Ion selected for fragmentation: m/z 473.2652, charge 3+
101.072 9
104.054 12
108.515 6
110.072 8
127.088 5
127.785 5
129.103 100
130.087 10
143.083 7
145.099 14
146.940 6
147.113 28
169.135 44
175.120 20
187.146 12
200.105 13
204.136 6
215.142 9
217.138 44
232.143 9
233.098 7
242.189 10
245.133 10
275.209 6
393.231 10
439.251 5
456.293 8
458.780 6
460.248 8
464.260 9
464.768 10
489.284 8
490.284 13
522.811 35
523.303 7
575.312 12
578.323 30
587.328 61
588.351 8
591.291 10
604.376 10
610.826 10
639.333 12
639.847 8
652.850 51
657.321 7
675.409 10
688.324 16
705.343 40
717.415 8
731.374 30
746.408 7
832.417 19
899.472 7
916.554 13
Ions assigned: y1 at 147.113; y2 at 275.209; y6 at 717.415; y8 at 916.554; y8 2+ at 458.780; y10 2+ at 522.811; y11 2+ at 587.328; y12 2+ at 652.850; b2 at 245.133; y1-H2O at 129.103; y1-NH3 at 130.087; y11-H2O 2+ at 578.323; a2 at 217.138; int(GAA) at 200.105; immonium M at 104.054
Putative peptide: LMEGAAKEAELKK 0.99
Elemental formula: C61H108N16O20S; Theoretical neutral mass: 1416.7647 Da; Precursor mass error: +6.4 ppm; Matched intensity: 48%; Cleavages seen: 7 of 12; Precursor neutral mass: 1416.774 Da; Order not fixed by the main ion series: G4-A5, A6-K7, E8-L11

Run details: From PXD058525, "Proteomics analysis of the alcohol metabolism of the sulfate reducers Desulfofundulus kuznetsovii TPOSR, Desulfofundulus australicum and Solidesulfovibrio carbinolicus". Sample conditions: material: cells; genotype: wild type; treatment: electron donor: ethanol; dose: 20 mM; medium: sulfate basal medium with cobalt and vitamin B12; time: mid-exponential phase. Digest: trypsin. Fragmentation: HCD; instrument: Orbitrap Exploris 480.